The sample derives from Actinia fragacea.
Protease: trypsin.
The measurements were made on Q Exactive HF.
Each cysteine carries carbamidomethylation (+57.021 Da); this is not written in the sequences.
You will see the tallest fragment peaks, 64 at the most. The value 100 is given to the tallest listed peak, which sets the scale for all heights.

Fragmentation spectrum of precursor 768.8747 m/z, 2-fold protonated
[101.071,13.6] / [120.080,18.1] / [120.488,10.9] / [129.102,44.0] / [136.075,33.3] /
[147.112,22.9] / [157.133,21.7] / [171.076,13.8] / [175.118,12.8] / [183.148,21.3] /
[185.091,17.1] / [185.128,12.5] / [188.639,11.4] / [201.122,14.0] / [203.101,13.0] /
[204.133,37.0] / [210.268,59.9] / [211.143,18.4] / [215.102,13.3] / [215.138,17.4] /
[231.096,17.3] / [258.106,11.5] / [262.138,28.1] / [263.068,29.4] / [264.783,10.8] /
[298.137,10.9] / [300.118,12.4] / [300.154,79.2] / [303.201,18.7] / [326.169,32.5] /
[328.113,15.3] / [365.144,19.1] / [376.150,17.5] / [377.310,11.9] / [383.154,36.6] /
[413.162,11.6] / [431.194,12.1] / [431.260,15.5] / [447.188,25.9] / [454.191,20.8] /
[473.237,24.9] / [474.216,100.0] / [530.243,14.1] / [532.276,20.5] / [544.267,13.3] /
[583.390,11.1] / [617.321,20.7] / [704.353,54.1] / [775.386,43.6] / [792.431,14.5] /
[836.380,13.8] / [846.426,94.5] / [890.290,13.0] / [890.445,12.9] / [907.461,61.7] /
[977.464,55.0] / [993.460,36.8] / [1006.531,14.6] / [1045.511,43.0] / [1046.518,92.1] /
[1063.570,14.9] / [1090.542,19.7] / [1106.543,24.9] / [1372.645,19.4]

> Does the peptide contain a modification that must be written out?
Yes, record oxidation on M6.

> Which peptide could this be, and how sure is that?
ALDMIM[Oxidation]AASGEQVGK
Est. probability: 90%
Next best: ALDM[Oxidation]IMAASGEQVGK, probability 10%
These differ only in where the modification sits.

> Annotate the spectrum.
101.071 [immonium Q] | 129.102 [y(1)-18] | 147.112 [y(1)] | 157.133 [a(2)] | 185.128 [b(2)] | 204.133 [y(2)] | 300.154 [b(3)] | 303.201 [y(3)] | 431.194 [b(4)] | 431.260 [y(4)] | 473.237 [internal LDMI] | 617.321 [y(6)] | 704.353 [y(7)] | 775.386 [y(8)] | 846.426 [y(9)] | 993.460 [y(10)] | 1106.543 [y(11)]